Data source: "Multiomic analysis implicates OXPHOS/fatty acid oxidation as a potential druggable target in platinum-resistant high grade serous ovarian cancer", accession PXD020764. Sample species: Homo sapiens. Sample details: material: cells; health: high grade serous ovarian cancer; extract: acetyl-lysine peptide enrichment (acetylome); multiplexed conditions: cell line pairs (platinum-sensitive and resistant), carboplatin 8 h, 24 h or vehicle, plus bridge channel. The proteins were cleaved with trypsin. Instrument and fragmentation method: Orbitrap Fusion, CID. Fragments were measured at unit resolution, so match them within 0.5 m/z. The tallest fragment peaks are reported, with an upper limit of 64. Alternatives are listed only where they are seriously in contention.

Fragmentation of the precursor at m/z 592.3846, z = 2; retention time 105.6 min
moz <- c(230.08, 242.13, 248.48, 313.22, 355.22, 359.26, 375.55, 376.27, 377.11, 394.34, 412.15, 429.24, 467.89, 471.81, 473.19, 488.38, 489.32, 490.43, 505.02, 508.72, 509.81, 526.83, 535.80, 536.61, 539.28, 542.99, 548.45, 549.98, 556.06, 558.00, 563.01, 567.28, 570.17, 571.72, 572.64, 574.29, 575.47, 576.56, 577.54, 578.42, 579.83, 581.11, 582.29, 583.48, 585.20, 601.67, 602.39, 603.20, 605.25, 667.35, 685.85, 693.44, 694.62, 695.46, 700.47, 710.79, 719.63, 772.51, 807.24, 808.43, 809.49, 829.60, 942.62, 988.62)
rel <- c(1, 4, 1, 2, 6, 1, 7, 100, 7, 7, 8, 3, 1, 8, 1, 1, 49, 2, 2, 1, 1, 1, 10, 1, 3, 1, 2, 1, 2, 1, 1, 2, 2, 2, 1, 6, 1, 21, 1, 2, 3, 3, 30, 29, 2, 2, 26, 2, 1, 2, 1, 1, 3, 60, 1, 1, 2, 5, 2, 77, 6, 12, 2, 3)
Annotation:
b_2	242.13
b_3	355.22
y_1	376.27
y_1 M+1	377.11
b_4	412.15
y_6^2	471.81
y_2	489.32
y_2 M+1	490.43
y_7^2	535.80
b_5	582.29
y_3	602.39
y_3 M+1	603.20
b_6	695.46
y_4	772.51
b_7	808.43
b_7 M+1	809.49
y_5	829.60
Top hit: (ac)-AQLGK(ac)LLK(tmt)
Posterior probability: 99%
Molecular formula: C52[13C]4H99N12[15N]O14 | Monoisotopic mass: 1182.7539 Da | Error: +0.6 ppm | Species: Homo sapiens | Observed mass: 1182.755 Da